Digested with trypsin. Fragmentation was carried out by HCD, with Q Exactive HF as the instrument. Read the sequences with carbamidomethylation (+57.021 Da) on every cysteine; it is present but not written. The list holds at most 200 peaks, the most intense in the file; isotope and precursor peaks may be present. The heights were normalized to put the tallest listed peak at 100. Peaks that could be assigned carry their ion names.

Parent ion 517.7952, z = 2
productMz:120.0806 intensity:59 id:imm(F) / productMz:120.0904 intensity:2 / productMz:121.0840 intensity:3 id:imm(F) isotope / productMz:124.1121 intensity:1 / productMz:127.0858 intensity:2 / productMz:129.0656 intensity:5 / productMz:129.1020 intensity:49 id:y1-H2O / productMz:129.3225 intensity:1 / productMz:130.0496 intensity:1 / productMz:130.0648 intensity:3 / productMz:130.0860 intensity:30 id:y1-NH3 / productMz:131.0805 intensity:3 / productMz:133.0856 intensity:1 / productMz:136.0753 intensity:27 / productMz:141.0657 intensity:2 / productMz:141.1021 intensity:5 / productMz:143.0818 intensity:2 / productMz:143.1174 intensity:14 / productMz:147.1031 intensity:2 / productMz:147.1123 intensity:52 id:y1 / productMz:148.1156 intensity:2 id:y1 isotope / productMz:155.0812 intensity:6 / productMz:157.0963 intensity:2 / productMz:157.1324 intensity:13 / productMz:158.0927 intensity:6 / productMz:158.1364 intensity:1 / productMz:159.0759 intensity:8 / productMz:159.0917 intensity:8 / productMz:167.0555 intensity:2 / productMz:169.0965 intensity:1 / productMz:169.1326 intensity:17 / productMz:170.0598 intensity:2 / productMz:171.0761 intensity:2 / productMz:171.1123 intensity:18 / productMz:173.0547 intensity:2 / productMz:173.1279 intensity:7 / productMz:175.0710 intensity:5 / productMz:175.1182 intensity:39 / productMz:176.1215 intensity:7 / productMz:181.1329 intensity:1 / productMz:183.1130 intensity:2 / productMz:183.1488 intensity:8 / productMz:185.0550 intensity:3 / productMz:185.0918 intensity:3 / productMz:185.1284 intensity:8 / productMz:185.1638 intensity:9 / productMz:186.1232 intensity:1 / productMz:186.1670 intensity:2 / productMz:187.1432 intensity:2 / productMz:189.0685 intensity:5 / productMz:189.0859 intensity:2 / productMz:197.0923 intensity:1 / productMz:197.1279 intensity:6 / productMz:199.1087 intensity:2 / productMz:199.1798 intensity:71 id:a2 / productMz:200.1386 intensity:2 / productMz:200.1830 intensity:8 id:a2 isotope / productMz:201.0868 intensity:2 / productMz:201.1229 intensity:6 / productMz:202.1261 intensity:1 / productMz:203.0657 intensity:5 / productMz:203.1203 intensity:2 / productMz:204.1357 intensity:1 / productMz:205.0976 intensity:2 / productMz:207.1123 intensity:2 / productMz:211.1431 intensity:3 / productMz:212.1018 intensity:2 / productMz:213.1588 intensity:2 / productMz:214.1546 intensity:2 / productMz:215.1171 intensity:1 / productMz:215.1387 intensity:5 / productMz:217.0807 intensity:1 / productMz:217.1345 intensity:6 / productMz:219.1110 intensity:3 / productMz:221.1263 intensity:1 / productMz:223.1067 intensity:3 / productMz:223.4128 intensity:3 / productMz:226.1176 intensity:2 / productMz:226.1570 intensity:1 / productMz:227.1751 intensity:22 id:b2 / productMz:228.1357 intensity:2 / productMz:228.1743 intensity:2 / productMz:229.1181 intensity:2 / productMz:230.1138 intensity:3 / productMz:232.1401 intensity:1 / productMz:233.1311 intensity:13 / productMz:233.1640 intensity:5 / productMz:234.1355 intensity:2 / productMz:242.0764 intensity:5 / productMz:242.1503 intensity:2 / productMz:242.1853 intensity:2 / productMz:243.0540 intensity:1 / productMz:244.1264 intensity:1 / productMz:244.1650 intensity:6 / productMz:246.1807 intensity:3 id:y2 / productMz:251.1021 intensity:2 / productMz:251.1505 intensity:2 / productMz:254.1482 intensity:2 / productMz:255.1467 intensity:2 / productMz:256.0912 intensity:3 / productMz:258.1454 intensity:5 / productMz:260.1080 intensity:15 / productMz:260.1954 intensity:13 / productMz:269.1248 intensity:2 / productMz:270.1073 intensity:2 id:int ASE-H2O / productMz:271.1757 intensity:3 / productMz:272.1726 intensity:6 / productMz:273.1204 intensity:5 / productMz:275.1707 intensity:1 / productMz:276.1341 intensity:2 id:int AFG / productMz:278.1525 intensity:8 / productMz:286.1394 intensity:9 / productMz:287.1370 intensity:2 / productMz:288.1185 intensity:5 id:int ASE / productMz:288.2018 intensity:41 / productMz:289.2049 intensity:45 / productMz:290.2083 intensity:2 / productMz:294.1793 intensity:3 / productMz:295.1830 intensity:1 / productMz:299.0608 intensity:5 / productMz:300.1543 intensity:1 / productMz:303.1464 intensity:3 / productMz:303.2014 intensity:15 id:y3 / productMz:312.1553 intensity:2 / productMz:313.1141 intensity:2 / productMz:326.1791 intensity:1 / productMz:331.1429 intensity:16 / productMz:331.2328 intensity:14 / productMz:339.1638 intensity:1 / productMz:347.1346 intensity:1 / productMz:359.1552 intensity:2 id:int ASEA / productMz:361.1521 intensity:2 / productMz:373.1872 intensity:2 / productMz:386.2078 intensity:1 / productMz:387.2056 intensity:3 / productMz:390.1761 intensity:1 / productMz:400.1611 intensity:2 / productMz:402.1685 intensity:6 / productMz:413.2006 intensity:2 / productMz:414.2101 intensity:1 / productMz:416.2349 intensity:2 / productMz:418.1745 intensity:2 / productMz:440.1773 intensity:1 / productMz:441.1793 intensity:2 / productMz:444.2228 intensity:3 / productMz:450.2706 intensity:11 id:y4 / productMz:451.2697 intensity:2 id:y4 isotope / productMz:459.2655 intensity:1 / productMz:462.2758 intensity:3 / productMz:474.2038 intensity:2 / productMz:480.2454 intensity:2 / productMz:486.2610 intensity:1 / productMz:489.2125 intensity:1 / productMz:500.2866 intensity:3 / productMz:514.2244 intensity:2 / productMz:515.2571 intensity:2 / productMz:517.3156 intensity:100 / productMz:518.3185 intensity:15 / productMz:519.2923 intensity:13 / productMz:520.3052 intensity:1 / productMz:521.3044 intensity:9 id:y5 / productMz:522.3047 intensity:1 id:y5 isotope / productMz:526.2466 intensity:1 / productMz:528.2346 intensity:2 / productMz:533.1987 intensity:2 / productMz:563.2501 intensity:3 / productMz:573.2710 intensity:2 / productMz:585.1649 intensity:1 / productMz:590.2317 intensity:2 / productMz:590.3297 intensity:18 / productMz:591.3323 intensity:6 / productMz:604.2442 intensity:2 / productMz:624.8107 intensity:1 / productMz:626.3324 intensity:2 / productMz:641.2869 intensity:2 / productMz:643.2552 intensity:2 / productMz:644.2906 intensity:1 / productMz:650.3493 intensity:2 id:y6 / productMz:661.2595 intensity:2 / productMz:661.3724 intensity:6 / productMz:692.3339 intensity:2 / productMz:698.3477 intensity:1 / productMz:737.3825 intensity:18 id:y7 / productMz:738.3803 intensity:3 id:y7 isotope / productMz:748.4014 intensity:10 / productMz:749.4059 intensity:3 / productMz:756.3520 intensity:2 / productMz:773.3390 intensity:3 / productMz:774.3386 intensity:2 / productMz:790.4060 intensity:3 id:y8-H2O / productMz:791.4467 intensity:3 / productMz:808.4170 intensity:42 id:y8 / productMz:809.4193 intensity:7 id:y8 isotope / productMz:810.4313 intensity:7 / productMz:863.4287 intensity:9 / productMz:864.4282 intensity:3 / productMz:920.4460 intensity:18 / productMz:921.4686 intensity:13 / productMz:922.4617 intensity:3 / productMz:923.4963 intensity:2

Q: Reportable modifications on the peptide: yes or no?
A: None to report.

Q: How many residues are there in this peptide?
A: It has 10 residues.

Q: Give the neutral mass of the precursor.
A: Multiplying (m/z − 1.00728) by 2 gives a neutral mass of 1033.576 Da.

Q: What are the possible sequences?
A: LLASEAFGVK (confident)

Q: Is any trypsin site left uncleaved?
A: It has none.

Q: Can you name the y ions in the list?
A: y1, y2, y3, y4, y5, y6, y7 and y8.

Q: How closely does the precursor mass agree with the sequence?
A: Error -4.8 ppm vs. calculated m/z 517.7977.